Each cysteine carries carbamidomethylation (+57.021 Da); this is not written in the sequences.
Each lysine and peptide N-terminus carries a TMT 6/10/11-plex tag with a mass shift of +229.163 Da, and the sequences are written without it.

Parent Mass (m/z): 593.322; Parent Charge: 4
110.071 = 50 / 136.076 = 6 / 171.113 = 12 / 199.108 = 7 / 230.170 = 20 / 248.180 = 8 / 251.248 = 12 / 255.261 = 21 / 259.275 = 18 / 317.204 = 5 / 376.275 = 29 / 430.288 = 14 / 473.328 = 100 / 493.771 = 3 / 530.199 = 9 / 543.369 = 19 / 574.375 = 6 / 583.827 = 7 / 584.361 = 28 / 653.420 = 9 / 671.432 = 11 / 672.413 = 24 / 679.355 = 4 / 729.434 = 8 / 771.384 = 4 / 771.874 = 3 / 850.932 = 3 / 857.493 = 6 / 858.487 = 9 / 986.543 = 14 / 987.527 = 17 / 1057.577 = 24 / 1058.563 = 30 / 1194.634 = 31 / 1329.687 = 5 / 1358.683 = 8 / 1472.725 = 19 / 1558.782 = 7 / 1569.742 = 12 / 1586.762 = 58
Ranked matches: {"SLLEGQEAHYN(deam)NLPTPK": "likely", "SLLEGQEAHYNN(deam)LPTPK": "long shot"}
Fragment annotation, taking the likeliest candidate: {"473.33": "y2", "1586.76": "b12", "110.07": "Imm-H", "1194.63": "b9", "376.28": "y1", "672.41": "b4", "1057.58": "b8", "230.17": "tag ion", "1472.73": "b11", "543.37": "b3", "986.54": "b7", "430.29": "b2", "171.11": "internal PT-28", "1569.74": "b12-17", "671.43": "y4", "653.42": "y4-18", "530.20": "internal HYN(deam)N", "729.43": "b5", "199.11": "internal PT", "857.49": "b6", "136.08": "Imm-Y", "574.38": "y3", "317.20": "b1", "679.36": "b10^2"}

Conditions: The sample was taken from Mus musculus. Sample conditions: material: small intestinal organoids. Enzyme: trypsin. For these measurements the instrument was Orbitrap Exploris 480.